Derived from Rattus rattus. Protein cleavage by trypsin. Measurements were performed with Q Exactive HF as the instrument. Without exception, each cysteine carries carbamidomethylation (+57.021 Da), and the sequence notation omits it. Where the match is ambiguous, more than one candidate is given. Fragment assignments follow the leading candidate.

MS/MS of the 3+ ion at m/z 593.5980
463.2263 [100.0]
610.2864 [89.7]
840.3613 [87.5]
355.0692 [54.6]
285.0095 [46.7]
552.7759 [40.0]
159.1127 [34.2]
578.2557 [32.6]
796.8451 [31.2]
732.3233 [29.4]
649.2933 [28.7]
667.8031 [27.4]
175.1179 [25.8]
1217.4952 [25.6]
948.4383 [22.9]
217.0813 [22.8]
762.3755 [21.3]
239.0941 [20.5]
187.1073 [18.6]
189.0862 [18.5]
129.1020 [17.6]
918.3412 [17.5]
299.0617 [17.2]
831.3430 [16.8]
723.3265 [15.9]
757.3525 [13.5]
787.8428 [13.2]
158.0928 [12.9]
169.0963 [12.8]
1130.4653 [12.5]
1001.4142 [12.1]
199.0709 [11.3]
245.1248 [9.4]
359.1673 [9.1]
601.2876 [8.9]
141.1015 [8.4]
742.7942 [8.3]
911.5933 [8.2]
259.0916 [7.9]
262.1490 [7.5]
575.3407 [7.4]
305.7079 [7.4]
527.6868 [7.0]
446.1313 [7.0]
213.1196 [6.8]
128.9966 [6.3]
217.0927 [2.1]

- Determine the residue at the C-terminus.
  R, that is, arginine.

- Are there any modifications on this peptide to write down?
  None to report.

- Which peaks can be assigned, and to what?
  y1 +R (175.1179), y2 +S (262.1490), y4 +SN (463.2263), y5 +D (578.2557), y6 +A (649.2933), y7 +L (762.3755), y9 +GE (948.4383), y10 2+ +R (552.7759), y11 2+ +D (610.2864), y12 2+ +D (667.8031), y13 2+ +E (732.3233), y14 2+ +E (796.8451), y15 2+ +S (840.3613), b2 +VS (187.1073), b7 (831.3430), y1-NH3 (158.0928), y2-NH3 (245.1248), y3-NH3 (359.1673), y11-H2O 2+ (601.2876), y13-H2O 2+ (723.3265), y14-H2O 2+ (787.8428), b2-H2O (169.0963), a2 (159.1127), int. SE-CO (189.0862), int. SE-H2O (199.0709), int. SE (217.0813), int. EE (259.0916)

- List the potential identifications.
  #1 VSEEDDRGELADSNSR (secure)

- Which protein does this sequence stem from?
  Dentin matrix acidic phosphoprotein 1 (Dmp1, P98193, Rattus norvegicus), residues 252 to 267.

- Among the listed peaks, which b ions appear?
  b2 and b7.

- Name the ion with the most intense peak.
  The signal at m/z 463.2263 is annotated y4: the last 4 residues (SNSR), charge 1+.

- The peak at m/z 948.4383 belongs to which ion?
  The signal at m/z 948.4383 corresponds to y9, namely the last 9 residues (GELADSNSR), charge 1+.